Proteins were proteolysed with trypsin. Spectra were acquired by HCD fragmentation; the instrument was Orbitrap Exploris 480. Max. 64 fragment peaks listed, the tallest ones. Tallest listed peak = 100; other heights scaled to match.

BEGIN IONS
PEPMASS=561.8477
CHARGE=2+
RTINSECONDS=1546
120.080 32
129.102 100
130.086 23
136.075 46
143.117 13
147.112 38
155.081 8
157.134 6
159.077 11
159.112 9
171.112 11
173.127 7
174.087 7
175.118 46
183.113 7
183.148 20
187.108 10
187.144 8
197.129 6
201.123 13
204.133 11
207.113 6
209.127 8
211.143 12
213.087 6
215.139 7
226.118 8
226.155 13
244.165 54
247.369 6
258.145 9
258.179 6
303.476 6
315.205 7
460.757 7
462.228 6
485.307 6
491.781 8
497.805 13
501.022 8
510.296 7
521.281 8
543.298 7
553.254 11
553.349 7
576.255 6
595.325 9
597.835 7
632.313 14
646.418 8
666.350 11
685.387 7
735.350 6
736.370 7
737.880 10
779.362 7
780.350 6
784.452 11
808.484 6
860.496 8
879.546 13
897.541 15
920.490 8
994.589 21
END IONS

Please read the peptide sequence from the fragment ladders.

Neutral mass 1121.681 Da (precursor m/z 561.8477, 2+).

y ladder (C-terminus first), start = water + proton (19.018):
y1 147.112: +128.094 = K
y2 244.165: +97.053 = P
y3 315.205: +71.040 = A
y5 485.307: +170.102 = a gap, perhaps A + V, or G + L/I
y7 685.387: +200.080 = a gap, perhaps A + E, or C + P
y8 784.452: +99.065 = V
y9 897.541: +113.089 = L/I
y10 994.589: +97.048 = P
Difference between MH+ and the last y ion: 128.10 = K

b series read N-terminus first; origin at a proton (1.007):
b2 226.155: +225.148 = a gap, perhaps K + P
b 808.484: +582.329 = a stretch of undetermined residues
What remains between the final b ion and the whole peptide (MH+, less water)? 296.19 = a stretch of undetermined residues

What the steps support is KPLV<200.080><170.102>APK; they leave the rest open. L stands for leucine or isoleucine, which have the same mass.

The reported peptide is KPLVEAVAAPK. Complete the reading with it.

200.080: EA, 200.080 by calculation
170.102: VA, 170.106 by calculation
Its calculated mass is 1121.681 Da, and the precursor gives 1121.681.

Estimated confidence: confident
Interpreted peaks:
147.112: y1
244.165: y2
315.205: y3
485.307: y5
685.387: y7
784.452: y8
897.541: y9
994.589: y10
497.805: y10(2+)
226.155: b2
808.484: b8
129.102: y1-H2O
130.086: y1-NH3
209.127: b2-NH3